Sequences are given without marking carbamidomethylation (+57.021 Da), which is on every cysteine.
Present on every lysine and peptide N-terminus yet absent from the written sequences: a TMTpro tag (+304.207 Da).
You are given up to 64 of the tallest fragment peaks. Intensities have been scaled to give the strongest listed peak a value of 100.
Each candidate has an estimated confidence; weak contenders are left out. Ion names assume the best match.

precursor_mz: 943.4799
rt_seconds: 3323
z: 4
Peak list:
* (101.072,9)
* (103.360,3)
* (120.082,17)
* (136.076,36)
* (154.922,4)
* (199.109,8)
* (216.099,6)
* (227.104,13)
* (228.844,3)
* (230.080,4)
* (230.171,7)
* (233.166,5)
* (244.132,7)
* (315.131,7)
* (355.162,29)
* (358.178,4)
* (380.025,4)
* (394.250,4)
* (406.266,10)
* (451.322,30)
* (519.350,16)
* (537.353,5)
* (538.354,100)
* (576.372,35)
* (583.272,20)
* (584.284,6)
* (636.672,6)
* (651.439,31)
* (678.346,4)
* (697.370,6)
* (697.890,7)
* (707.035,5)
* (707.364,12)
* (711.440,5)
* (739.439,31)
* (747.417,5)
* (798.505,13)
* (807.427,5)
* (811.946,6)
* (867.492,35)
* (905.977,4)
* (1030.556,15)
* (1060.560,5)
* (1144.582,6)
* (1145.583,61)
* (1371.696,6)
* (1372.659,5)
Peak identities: y1 +K 451.322, y2 +S 538.354, y3 +I 651.439, y4 +F 798.505, b1 +T 406.266, b2 +L 519.350, b3 +G 576.372, b4 +Y 739.439, b5 +Q 867.492, b6 +Y 1030.556, b7 +D 1145.583, b9 +PE 1371.696, a4 711.440, internal PE-CO 199.109, internal SQ 216.099, internal PE 227.104, internal ND 230.080, internal AEN 315.131, internal PEQ 355.162, internal PEQLD 583.272, Imm-Q 101.072, Imm-F 120.082, Imm-Y 136.076
Likeliest peptide: TLGYQYDPEQLDLAENMVSQNDGSFISK (confidence 90%)
Elemental formula: C153[13C]14H258N36[15N]4O56S; Mass error: +7.0 ppm; Matched intensity: 81%; Cleavages seen: 12 of 27; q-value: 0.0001; Source protein: Nectin-1 (Nectin1, Q9JKF6)

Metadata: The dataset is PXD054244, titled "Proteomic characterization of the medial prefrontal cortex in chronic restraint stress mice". The sample comes from Mus musculus. The proteins underwent trypsin digestion. MS used: Orbitrap Fusion Lumos.